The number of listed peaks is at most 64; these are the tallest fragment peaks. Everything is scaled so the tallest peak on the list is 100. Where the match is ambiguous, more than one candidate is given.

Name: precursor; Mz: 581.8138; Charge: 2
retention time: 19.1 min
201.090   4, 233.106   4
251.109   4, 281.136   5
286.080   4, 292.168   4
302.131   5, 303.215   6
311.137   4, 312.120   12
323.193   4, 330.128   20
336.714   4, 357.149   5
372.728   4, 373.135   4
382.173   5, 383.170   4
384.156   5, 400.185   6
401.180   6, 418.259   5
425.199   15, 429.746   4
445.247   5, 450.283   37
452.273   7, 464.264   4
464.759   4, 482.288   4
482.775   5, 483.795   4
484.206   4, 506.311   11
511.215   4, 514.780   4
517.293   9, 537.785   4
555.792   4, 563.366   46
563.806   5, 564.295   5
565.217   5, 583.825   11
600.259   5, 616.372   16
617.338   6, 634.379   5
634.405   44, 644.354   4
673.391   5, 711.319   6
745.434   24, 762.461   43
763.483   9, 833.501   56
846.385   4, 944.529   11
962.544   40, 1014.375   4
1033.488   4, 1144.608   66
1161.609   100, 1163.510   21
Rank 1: EAEAQAIFRK [firm, 99%]
Mods: none
Monoisotopic mass: 1161.6142 Da
Precursor error: -1.0 ppm
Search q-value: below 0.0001
Protein match: Phosphoribosylformylglycinamidine synthase subunit PurL (purL, Q57DR8)
Position in protein: 327-336
Peak identities:
mz,ion
201.09,b2
302.13,a3
303.22,y2
312.12,b3-H2O
330.13,b3
400.19,int. AEAQ
450.28,y3
511.22,b5-H2O
517.29,y9^2
563.37,y4
600.26,b6
634.41,y5
745.43,y6-NH3
762.46,y6
833.50,y7
944.53,y8-H2O
962.54,y8

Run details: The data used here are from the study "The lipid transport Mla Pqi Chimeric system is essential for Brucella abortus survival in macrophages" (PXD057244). The biological material was derived from Brucella abortus. Recorded for this sample: material: cell lysate; extract: Strep-tag affinity pull-down of MpcA (MagStrep XT beads). Enzyme used for proteolysis: trypsin. The mass spectrometer used for acquisition was timsTOF Pro.